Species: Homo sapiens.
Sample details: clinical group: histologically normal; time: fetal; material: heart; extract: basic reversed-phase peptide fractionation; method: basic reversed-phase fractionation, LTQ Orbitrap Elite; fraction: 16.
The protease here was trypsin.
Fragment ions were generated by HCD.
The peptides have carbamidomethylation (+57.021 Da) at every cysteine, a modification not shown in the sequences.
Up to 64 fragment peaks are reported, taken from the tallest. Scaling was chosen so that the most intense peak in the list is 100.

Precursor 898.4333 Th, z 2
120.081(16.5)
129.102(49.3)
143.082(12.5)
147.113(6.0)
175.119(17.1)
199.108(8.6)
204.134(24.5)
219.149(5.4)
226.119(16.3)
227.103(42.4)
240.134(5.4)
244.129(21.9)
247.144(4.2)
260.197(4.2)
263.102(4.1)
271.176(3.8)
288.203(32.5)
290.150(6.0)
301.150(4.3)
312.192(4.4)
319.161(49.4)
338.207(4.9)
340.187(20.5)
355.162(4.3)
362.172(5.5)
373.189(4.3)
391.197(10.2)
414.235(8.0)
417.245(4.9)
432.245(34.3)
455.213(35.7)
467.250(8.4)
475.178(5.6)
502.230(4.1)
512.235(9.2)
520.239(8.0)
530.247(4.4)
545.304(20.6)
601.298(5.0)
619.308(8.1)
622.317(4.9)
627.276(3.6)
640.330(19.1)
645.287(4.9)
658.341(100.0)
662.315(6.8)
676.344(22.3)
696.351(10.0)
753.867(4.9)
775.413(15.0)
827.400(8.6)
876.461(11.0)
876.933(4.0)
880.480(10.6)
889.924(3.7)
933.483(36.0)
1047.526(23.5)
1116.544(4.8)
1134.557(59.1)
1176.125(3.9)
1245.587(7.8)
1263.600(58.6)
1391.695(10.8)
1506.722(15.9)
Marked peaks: F immonium (120.081), b1 (143.082), y1 (175.119), int. DK (244.129), int. FD (263.102), y2-17 (271.176), y2 (288.203), b2 (290.150), int. FDK (391.197), y3 (417.245), y9^2+ (467.250), b9-18^2+ (502.230), int. FDKE (520.239), y5 (545.304), b5-17 (645.287), y6-18 (658.341), b5 (662.315), y6 (676.344), y13^2+ (696.351), y14^2+ (753.867), y7 (775.413), y15^2+ (827.400), y8 (876.461), precursor-17^2+ (889.924), y9 (933.483), y10 (1047.526), y11-18 (1116.544), y11 (1134.557), y12-18 (1245.587), y12 (1263.600), y13 (1391.695), y14 (1506.722)
Leading candidate: (+43.01)-VFDKESNGTVMGAELR (confidence 99%)
Elemental formula: C75H122N22O27S; Theoretical neutral mass: 1794.8570 Da; Precursor mass error: -2.8 ppm; Intensity explained: 58%; Bonds covered: 14 of 15; Source protein: Myosin light chain 4 (MYL4, P12829); Organism: Homo sapiens; Precursor neutral mass: 1794.852 Da; Order not shown by the fragments: G12-A13